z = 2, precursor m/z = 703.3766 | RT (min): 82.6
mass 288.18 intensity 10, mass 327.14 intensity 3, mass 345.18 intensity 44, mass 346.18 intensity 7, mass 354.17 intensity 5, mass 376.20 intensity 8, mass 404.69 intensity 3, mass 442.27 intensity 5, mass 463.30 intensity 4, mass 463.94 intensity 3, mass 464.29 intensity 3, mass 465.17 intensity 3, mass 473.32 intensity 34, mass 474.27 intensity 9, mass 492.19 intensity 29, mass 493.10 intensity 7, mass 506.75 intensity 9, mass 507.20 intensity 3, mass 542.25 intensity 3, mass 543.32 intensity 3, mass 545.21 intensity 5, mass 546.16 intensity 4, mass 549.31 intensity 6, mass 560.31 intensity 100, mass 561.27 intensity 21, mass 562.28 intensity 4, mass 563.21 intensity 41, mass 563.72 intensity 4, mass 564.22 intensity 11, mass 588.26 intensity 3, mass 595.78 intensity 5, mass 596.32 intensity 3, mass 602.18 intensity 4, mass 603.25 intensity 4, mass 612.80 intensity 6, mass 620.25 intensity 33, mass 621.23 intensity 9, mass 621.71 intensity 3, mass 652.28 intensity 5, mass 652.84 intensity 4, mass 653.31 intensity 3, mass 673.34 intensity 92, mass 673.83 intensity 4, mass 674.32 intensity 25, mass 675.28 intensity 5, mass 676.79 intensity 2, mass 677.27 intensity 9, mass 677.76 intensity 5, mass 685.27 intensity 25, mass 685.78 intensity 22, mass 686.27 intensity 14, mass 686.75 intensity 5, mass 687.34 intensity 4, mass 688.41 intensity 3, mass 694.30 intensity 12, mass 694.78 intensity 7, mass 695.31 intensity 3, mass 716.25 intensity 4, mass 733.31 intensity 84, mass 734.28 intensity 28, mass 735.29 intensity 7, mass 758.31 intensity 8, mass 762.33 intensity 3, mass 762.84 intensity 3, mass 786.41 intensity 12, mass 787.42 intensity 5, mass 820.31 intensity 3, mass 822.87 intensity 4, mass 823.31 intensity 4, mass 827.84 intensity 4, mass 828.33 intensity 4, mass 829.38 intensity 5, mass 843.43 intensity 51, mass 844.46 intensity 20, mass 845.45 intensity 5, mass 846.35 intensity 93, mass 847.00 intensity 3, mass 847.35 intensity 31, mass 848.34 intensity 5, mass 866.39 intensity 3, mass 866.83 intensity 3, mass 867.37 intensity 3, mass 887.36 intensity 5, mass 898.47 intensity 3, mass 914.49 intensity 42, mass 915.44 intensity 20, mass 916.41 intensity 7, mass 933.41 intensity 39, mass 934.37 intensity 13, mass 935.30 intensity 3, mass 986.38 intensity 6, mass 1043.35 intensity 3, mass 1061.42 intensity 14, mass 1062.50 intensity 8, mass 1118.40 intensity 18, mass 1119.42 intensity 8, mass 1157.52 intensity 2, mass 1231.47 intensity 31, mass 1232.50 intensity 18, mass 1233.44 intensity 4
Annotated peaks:
y2	288.18
y3	345.18
y5	561.27
y7	733.31
y8	846.35
y9	933.41
b2	473.32
b3	560.31
b4	673.34
b8	1061.42
b9	1118.40
b10	1231.47
y3-H2O	327.14
y4-H2O	442.27
y7-NH3	716.25
y8-NH3	829.38
b3-H2O	542.25
b8-H2O	1043.35
parent-H2O++	694.30
b2 13C	474.27
y5 13C	562.28
y7 13C	734.28
y9 13C	934.37
b9 13C	1119.42
b10 13C	1232.50
Putative peptide: (+229.16)-NESLTATDGLR
Probability: 0.99
Modified residues: a TMT 6/10/11-plex tag on the N-terminus
Chemical formula: C55[13C]4H101N16[15N]O22
Share of listed intensity explained: 52%
Bond coverage: 7 of 10
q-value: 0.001
Protein: SH3 and PX domain-containing protein 2A (SH3PXD2A, Q5TCZ1)
Species: Homo sapiens
Residues the ladder does not order: N1-E2, T5-A6, T7-D8

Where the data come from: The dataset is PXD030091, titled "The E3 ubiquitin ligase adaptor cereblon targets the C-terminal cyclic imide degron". The study covers Homo sapiens and Bos taurus. Conditions of this sample: strain: HEK293T; material: cells. Proteolytic enzyme: trypsin. The peptide ions were fragmented by CID; the mass spectrometer was Orbitrap Fusion Lumos. Low-resolution MS/MS; allow 0.5 m/z on fragment masses.